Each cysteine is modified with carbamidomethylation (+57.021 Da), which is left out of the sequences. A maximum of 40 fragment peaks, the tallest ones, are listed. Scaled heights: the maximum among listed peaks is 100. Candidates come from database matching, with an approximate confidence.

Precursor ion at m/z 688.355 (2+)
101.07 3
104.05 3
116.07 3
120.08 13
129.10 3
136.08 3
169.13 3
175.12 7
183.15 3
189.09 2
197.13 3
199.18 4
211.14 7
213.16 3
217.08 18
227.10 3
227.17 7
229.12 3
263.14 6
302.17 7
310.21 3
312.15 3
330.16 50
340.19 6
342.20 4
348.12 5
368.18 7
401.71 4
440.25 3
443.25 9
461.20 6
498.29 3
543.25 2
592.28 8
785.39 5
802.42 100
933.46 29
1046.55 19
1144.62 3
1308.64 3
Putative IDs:
* TDILMPLANTMR	almost certain
Mods: none
Monoisotopic mass: 1374.6999 Da
Precursor neutral mass: 1374.695 Da
Order taken from the database: T1-D2, P6-L7, A8-M11
Fragment annotation:
104.05  imm. M
175.12  y(1)
183.15  int(PL-CO)
189.09  a(2)
199.18  int(IL-CO)
211.14  int(PL)
217.08  b(2)
227.17  int(IL)
229.12  int(DI)
302.17  a(3)
312.15  b(3)-H2O
330.16  b(3)
342.20  int(DIL)
401.71  y(7)²⁺
443.25  b(4)
592.28  y(5)
785.39  y(7)-NH3
802.42  y(7)
933.46  y(8)
1046.55  y(9)

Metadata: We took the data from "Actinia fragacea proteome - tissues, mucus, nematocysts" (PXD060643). The biological source of the sample is Actinia fragacea. The sample: extract: SDT buffer protein extract, trypsin digest. Digestion was done with trypsin. These spectra were measured on Q Exactive HF.